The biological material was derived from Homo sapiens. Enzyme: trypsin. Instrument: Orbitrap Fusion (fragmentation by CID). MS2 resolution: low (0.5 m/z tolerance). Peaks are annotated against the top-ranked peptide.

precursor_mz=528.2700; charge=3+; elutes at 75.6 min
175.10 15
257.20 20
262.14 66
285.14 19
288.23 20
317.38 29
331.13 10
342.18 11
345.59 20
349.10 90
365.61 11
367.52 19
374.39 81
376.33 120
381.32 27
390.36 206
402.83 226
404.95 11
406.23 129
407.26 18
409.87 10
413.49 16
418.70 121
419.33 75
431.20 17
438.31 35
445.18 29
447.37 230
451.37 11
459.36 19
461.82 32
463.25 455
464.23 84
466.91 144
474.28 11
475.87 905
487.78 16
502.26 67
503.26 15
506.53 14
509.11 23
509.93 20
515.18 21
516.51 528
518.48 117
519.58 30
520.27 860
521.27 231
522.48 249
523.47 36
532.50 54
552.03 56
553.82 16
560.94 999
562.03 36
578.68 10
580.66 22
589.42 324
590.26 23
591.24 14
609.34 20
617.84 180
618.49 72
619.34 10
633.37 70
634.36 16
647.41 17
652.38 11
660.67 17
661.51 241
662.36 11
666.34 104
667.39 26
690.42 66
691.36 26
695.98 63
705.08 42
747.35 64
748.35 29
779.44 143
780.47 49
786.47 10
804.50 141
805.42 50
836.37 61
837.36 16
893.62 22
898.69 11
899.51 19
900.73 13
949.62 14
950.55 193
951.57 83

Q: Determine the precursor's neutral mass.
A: The neutral mass is 1581.788 Da, from (m/z − 1.00728) × 3.

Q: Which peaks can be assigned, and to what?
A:
- y2, 262.14
- y3, 349.10
- y4, 406.23
- y5, 463.25
- y6, 520.27
- y7, 633.37
- y7^2, 317.38
- y8, 690.42
- y9, 747.35
- y9^2, 374.39
- y10, 804.50
- y10^2, 402.83
- b4, 666.34
- b5, 779.44
- b5^2, 390.36
- b6, 836.37
- b6^2, 418.70
- b7^2, 447.37
- b8, 950.55
- b8^2, 475.87
- b10^2, 560.94
- b11^2, 589.42
- b12^2, 617.84
- b13^2, 661.51
- y5-H2O, 445.18
- y6-H2O, 502.26
- b7-H2O^2, 438.31
- b8-H2O^2, 466.91
- parent-H2O^3, 522.48
- y4+i, 407.26
- y5+i, 464.23
- y6-H2O+i, 503.26
- y6+i, 521.27
- y7+i, 634.36
- b4+i, 667.39
- y8+i, 691.36
- y9+i, 748.35
- b5+i, 780.47
- y10+i, 805.42
- b6+i, 837.36
- b8+i, 951.57

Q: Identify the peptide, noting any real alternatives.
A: [TMTpro]-GSC[Carbamidomethyl]GIGGGIGGGSSR
Conf.: near certain, 99%
Also possible: -

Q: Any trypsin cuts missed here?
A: No missed sites.

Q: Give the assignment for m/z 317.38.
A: At m/z 317.38 the ion is y7^2, which denotes the last 7 residues (IGGGSSR), charge 2+.

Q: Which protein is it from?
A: Keratin, type I cytoskeletal 14 (KRT14, P02533), residues 16 to 30 (not unique: other genes encoding it, 1).

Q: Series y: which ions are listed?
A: y2, y3, y4, y5, y6, y7, y8, y9 and y10.